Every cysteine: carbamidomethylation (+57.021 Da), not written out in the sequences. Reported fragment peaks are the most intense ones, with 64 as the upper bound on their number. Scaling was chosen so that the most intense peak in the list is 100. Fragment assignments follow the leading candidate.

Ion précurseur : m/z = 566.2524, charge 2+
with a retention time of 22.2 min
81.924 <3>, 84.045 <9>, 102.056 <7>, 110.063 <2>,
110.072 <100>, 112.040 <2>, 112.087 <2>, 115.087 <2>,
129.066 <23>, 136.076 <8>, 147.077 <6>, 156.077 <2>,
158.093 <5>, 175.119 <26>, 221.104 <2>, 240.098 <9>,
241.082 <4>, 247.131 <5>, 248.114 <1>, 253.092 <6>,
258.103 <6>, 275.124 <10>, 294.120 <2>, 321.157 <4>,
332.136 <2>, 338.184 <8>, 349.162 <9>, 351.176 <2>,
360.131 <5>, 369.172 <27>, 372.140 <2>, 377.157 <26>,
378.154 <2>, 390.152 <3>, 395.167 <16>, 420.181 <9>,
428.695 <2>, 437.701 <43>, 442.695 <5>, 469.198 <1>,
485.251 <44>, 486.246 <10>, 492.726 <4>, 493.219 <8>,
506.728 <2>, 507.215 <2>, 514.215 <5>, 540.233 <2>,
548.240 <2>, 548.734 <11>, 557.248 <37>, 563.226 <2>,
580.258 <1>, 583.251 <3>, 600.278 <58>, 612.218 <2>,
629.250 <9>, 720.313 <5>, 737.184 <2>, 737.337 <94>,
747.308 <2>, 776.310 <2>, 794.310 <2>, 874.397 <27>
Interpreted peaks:
mz,ion
175.119,y1 +R
338.184,y2 +Y
485.251,y3 +F
600.278,y4 +D
737.337,y5 +H
369.172,y5++
874.397,y6 +H
437.701,y6++
395.167,b3 +EQH
158.093,y1-NH3
321.157,y2-NH3
583.251,y4-NH3
720.313,y5-NH3
428.695,y6-H2O++
492.726,y7-H2O++
493.219,y7-NH3++
240.098,b2-H2O
241.082,b2-NH3
377.157,b3-H2O
514.215,b4-H2O
258.103,b4-NH3++
629.250,b5-H2O
776.310,b6-H2O
102.056,a1
557.248,prec-H2O++
247.131,internal HH-CO
253.092,internal HD
275.124,internal HH
390.152,internal HHD
563.226,internal HDFY
84.045,immonium E-H2O
110.072,immonium H
112.087,immonium R-NH3
136.076,immonium Y
Top hit: EQHHDFYR - 99%
Modified residues: none; Elemental formula: C50H66N16O15; Monoisotopic mass: 1130.4894 Da; Precursor mass error: +0.8 ppm; Intensity explained: 84%; Bonds covered: 6 of 7; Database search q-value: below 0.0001; Protein's organism: Drosophila melanogaster; Neutral mass: 1130.490 Da; Order not fixed by the main ion series: E1-Q2

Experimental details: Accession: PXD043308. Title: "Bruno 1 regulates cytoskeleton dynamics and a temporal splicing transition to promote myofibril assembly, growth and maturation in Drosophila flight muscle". Taxon: Drosophila melanogaster. Conditions of this sample: material: flight muscle. The protein sample was treated with trypsin for digestion. Fragment spectra were generated by HCD and measured on Q Exactive HF.